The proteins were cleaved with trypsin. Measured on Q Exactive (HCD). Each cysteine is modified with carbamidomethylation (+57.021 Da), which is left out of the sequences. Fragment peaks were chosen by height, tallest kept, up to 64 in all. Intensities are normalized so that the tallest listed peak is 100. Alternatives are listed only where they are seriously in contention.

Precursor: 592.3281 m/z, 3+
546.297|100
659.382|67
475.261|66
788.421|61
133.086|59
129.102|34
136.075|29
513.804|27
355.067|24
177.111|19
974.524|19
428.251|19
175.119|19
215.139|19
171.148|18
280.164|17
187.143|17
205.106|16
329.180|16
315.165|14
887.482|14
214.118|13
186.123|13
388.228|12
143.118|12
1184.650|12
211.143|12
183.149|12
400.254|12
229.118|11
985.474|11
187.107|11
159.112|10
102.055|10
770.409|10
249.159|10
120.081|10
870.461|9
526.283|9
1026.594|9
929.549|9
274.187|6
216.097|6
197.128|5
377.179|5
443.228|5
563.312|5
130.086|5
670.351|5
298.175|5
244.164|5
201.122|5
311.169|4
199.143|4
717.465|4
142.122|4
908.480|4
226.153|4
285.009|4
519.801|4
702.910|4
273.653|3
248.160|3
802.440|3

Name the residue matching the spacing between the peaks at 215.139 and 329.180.
The gap amounts to 114.041; the matching residue is asparagine (N) at residue mass 114.043.

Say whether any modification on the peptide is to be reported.
Modifications to report: none.

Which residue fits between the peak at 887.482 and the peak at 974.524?
The distance between the peaks is 87.042, which fits the residue mass of serine (S), 87.032.

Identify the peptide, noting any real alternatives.
ITNVYPLSVELASNVR - very strong

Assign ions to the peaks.
102.06 → imm(E)
136.08 → imm(Y)
159.11 → internal SV-CO
175.12 → y1
183.15 → internal PL-CO
186.12 → internal NV-CO
187.11 → internal SV
187.14 → a2
197.13 → b2-H2O
201.12 → internal LS
211.14 → internal PL
214.12 → internal NV
215.14 → b2
216.10 → internal TN
229.12 → internal VE
273.65 → y5++
274.19 → y2
280.16 → internal PLS-H2O
298.18 → internal PLS
311.17 → b3-H2O
315.17 → internal TNV
329.18 → b3
377.18 → internal NVY
388.23 → y3
400.25 → a4
428.25 → b4
475.26 → y4
526.28 → internal PLSVE
546.30 → y5
659.38 → y6
670.35 → b6-H2O
770.41 → y7-H2O
788.42 → y7
870.46 → b8-H2O
887.48 → y8
974.52 → y9
1184.65 → y11

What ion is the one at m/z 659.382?
m/z 659.382 is due to y6, that is, the last 6 residues (LASNVR), charge 1+.

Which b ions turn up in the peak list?
b2, b3 and b4.

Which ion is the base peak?
At m/z 546.297: y5, corresponding to the last 5 residues (ASNVR), charge 1+.

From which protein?
Membrane bound O-acyl transferase family protein (DDB_G0278541, Q54XX2, Dictyostelium discoideum), residues 294 to 309.